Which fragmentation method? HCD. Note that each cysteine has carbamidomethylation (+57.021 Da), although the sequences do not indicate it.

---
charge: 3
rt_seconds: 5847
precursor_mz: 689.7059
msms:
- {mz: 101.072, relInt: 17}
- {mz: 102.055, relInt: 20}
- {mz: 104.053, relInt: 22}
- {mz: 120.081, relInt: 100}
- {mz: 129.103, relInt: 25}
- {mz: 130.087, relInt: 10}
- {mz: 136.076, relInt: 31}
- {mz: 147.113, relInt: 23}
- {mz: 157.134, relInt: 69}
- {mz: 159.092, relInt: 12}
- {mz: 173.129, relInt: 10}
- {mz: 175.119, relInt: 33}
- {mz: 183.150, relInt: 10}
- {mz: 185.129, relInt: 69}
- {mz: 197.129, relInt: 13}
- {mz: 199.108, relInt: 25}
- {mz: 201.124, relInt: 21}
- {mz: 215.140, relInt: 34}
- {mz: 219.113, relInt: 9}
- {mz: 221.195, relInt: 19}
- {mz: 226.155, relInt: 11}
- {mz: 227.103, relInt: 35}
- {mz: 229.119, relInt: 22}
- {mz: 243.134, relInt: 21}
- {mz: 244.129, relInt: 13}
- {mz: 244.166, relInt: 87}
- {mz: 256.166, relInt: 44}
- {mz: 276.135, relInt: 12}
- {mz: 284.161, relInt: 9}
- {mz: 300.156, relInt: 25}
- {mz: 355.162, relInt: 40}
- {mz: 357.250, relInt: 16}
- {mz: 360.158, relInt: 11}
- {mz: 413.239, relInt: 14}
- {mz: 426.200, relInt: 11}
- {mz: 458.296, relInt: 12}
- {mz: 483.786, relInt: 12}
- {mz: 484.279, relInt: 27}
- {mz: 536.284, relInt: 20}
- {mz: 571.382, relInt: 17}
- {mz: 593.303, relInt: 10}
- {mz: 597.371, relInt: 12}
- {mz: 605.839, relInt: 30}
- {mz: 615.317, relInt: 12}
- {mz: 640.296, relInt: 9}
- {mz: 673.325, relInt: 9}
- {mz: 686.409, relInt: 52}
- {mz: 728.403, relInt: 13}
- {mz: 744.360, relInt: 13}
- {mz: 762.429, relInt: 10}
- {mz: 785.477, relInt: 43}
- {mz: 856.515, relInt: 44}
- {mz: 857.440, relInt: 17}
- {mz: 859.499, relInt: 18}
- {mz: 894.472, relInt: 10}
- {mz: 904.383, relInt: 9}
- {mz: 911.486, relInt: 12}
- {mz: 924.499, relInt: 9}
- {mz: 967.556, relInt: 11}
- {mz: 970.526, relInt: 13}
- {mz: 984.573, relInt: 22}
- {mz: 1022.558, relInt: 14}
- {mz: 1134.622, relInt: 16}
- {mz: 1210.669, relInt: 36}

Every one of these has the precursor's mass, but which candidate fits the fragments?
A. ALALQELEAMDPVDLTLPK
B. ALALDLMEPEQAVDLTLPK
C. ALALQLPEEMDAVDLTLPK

B

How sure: 99%
Marked peaks: 147.113 y1, 244.166 y2, 357.250 y3, 458.296 y4, 571.382 y5, 686.409 y6, 785.477 y7, 856.515 y8, 984.573 y9, 1210.669 y11, 605.839 y11(2+), 185.129 b2, 256.166 b3, 484.279 b5, 728.403 b7, 857.440 b8, 129.103 y1-18, 130.087 y1-17, 226.155 y2-18, 483.786 y9-18(2+), 157.134 a2, 197.129 internal-LT-18, 199.108 internal-EP-28, 201.124 internal-LD-28, 215.140 internal-LT, 227.103 internal-EP, 229.119 internal-LD, 300.156 internal-ALD, 355.162 internal-PEQ, 360.158 internal-DLM, 413.239 internal-LALD, 426.200 internal-PEQA, 640.296 internal-PEQAVD, 101.072 Q immonium, 102.055 E immonium, 104.053 M immonium